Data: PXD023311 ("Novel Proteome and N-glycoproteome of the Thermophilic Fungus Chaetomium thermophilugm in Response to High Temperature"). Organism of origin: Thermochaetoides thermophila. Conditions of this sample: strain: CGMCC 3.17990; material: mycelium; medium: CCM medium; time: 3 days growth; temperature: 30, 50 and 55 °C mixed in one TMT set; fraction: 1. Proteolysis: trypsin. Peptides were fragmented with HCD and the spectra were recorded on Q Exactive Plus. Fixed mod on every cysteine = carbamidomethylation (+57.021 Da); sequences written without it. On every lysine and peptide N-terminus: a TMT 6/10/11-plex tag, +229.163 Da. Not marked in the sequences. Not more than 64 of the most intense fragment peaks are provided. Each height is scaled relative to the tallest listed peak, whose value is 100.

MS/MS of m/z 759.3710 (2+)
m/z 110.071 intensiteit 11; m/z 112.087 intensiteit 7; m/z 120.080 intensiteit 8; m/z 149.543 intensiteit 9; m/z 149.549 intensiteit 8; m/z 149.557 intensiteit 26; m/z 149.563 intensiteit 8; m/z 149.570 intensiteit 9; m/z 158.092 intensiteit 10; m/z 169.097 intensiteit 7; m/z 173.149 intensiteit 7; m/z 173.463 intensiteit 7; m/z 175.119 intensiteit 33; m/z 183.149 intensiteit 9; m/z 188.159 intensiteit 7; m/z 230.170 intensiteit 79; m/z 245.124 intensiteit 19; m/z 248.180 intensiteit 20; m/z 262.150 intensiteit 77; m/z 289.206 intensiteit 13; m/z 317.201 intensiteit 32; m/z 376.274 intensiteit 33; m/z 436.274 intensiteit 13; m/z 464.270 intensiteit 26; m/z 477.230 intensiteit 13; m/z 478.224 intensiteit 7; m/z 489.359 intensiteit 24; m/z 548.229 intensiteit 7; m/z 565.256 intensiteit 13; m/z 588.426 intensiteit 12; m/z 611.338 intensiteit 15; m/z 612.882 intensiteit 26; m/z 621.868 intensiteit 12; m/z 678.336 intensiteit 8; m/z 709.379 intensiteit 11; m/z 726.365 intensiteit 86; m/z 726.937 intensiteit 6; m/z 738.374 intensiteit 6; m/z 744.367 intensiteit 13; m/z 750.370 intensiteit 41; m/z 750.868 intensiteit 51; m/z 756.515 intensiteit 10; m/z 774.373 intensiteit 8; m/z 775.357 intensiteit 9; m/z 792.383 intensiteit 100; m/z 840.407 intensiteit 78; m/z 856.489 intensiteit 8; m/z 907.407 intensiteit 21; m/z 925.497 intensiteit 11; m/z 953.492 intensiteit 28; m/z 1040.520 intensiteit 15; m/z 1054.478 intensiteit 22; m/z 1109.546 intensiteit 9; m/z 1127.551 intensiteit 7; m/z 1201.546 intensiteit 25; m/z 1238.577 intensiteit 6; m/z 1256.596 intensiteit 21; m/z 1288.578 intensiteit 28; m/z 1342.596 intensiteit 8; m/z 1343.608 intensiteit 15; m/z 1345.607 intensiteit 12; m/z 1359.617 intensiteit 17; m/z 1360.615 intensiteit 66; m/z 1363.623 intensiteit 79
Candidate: SFFDNISSESR
Conf.: 99%
Other possibilities: none close
Elemental formula: C63[13C]4H101N16[15N]O23
Calculated monoisotopic mass: 1516.7361 Da
Mass error: -5.7 ppm
Bonds covered: 10 of 10
Source protein: Uncharacterized protein (CTHT_0001800, G0RZ59)
Species: Chaetomium thermophilum
Peaks accounted for:
y1 +R	175.12
y2 +S	262.15
y4 +SE	478.22
y5 +S	565.26
y6 +I	678.34
y7 +N	792.38
y8 +D	907.41
y9 +F	1054.48
y10 +F	1201.55
b1 +S	317.20
b2 +F	464.27
b3 +F	611.34
b4 +D	726.37
b5 +N	840.41
b6 +I	953.49
b7 +S	1040.52
b8 +S	1127.55
b9 +E	1256.60
y1-NH3	158.09
y2-NH3	245.12
y5-NH3	548.23
y7-H2O	774.37
y7-NH3	775.36
b8-H2O	1109.55
b9-H2O	1238.58
a1	289.21
a2	436.27
a6	925.50
precursor-H2O++	750.37
imm R-NH3	112.09
imm F	120.08
tag ion	230.17
precursor-H2O++ 13C	750.87